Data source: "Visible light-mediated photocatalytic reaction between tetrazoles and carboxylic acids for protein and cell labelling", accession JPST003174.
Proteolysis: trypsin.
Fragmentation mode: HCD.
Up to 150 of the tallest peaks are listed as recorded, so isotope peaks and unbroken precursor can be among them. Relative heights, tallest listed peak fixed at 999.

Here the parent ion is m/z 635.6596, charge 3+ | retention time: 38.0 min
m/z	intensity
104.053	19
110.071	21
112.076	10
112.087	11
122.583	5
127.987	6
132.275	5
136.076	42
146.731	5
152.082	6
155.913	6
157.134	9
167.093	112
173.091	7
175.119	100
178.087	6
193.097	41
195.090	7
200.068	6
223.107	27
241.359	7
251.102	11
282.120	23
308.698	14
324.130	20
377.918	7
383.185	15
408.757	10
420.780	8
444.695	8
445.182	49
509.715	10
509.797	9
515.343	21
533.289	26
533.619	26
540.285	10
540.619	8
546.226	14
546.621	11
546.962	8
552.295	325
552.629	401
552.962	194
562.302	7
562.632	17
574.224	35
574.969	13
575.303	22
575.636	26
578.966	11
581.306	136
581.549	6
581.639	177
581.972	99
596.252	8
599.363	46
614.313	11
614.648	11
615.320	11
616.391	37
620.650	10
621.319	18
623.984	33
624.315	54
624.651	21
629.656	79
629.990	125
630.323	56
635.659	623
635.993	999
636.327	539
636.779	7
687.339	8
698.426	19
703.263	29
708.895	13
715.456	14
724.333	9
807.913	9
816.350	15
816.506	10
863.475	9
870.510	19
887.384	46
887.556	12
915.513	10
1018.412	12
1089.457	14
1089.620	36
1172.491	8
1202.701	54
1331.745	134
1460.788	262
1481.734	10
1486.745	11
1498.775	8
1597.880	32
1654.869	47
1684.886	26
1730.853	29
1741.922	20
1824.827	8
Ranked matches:
- YSH[+57.0215]EEIAMATVTALRR 0.70
- [+57.0215]-YSHEEIAMATVTALRR 0.05
Observed mass: 1903.957 Da
Fragment ions for the leading candidate: 104.05 (immonium M), 110.07 (immonium H), 112.09 (immonium R-17), 136.08 (immonium Y), 173.09 (int AT), 175.12 (y1), 223.11 (a2), 251.10 (b2), 282.12 (int SH[+57.0215]), 308.70 (y5(2+)), 324.13 (int H[+57.0215]E), 408.76 (y7(2+)), 445.18 (b3), 509.72 (b8(2+)), 509.80 (y9(2+)), 515.34 (y4), 552.30 (y14(3+)), 552.63 (y14(3+)+i), 552.96 (y14(3+)+2i), 574.22 (b4), 581.31 (y15(3+)), 581.64 (y15(3+)+i), 581.97 (y15(3+)+2i), 599.36 (y5-17), 616.39 (y5), 629.66 (precursor-18(3+)), 629.99 (precursor-17(3+)), 630.32 (precursor-17(3+)+i), 635.66 (precursor(3+)), 635.99 (precursor(3+)+i), 636.33 (precursor(3+)+2i), 698.43 (y6-17), 703.26 (b5), 715.46 (y6), 816.35 (b6), 816.51 (y7), 870.51 (y8-17), 887.38 (b7), 1089.46 (b9), 1089.62 (y10), 1172.49 (b10-18), 1202.70 (y11), 1331.75 (y12), 1460.79 (y13), 1654.87 (y14), 1730.85 (b15)